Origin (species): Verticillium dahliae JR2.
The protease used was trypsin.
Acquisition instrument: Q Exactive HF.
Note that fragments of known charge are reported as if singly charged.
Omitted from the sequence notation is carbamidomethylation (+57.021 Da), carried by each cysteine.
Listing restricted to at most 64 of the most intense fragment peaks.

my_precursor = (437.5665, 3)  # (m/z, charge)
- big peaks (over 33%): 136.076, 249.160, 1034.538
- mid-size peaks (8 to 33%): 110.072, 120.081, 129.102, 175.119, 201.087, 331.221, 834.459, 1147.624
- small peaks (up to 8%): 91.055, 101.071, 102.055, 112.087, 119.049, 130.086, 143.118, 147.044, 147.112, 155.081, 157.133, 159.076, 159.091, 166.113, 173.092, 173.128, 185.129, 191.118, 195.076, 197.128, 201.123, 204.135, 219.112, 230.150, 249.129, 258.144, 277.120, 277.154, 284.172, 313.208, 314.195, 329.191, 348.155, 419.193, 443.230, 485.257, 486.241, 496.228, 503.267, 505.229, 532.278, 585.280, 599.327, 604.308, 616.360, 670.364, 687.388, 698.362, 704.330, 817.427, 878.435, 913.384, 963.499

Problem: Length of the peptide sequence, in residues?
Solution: The peptide is 11 residues long.

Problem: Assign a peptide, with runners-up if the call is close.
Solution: {"YLAEFAIGDRR": "99%"}

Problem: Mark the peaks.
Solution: 175.119: y1+; 331.221: y2+; 166.113: y2++; 503.267: y4+; 687.388: y6+; 834.459: y7+; 963.499: y8+; 1034.538: y9+; 1147.624: y10+; 277.154: b2+; 313.208: y2-H2O+; 314.195: y2-NH3+; 485.257: y4-H2O+; 486.241: y4-NH3+; 599.327: y5-NH3+; 670.364: y6-NH3+; 817.427: y7-NH3+; 249.160: a2+; 157.133: int LA-CO; 173.092: int AE-CO; 185.129: int LA; 191.118: int FA-CO; 201.087: int AE; 219.112: int FA; 277.120: int EF; 348.155: int AEF; 419.193: int AEFA; 102.055: imm(E); 112.087: imm(R-NH3); 120.081: imm(F); 136.076: imm(Y)

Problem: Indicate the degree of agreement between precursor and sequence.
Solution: The calculated value is m/z 437.5666, and the resulting error is -0.2 ppm.